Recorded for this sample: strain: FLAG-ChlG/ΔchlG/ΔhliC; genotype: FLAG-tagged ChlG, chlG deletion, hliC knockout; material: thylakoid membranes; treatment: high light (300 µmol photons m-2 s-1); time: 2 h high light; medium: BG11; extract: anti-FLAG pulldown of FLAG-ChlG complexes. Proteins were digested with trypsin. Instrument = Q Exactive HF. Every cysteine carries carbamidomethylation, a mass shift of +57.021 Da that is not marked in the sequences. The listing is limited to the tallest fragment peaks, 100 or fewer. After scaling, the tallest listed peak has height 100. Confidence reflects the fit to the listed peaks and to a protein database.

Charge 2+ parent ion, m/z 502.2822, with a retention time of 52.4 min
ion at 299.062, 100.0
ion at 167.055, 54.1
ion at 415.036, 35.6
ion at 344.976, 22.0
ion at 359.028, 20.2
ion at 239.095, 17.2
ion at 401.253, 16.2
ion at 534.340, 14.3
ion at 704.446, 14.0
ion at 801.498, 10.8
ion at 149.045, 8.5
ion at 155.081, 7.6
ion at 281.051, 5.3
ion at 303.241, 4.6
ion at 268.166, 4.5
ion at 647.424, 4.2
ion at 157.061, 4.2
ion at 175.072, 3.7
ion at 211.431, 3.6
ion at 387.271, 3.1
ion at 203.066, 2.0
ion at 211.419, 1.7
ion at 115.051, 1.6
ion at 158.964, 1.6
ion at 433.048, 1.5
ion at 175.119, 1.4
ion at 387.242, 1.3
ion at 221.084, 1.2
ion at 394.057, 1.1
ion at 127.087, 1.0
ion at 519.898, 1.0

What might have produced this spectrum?
SDPGIFVLR (confident)

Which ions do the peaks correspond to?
{"y(1)": 175.119, "y(3)": 387.271, "y(4)": 534.340, "y(5)": 647.424, "y(6)": 704.446, "y(7)": 801.498, "y(7)^2": 401.253, "b(2)": 203.066, "a(2)": 175.072}